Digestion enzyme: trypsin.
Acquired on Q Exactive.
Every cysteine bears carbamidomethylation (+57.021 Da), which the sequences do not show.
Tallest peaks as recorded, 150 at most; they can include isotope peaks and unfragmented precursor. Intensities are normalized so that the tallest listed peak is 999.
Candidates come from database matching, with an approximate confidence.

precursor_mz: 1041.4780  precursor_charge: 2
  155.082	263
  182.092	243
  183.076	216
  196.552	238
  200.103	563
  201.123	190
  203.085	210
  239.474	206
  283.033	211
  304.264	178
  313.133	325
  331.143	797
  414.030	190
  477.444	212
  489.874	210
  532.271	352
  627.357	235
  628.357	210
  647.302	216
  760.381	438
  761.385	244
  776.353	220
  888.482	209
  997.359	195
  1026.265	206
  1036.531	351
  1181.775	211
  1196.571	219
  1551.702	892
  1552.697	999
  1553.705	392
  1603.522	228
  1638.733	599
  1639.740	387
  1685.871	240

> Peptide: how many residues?
18 amino acid residues.

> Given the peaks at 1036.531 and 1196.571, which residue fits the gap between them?
The difference is 160.040, which corresponds to cysteine (C) with carbamidomethylation, residue mass 160.031.

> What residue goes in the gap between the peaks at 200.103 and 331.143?
Taking the difference yields 131.040, in agreement with methionine (M), residue mass 131.040.

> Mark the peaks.
532.271 is y5, 647.302 is y6, 760.381 is y7, 1036.531 is y9, 1196.571 is y10, 1551.702 is y13, 776.353 is y13^2+, 1638.733 is y14, 200.103 is b2, 331.143 is b3, 182.092 is b2-H2O, 183.076 is b2-NH3, 313.133 is b3-H2O, 201.123 is internal LS, 203.085 is internal AM, 761.385 is y7 13C, 1552.697 is y13 13C, 1553.705 is y13 13C2, 1639.740 is y14 13C

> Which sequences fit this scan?
  QAMLSPEECYILDNGVDK - 99%

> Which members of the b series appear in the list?
b2 and b3.

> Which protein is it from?
Scinderin like b (scinlb, A0A671XT38), residues 320 to 337.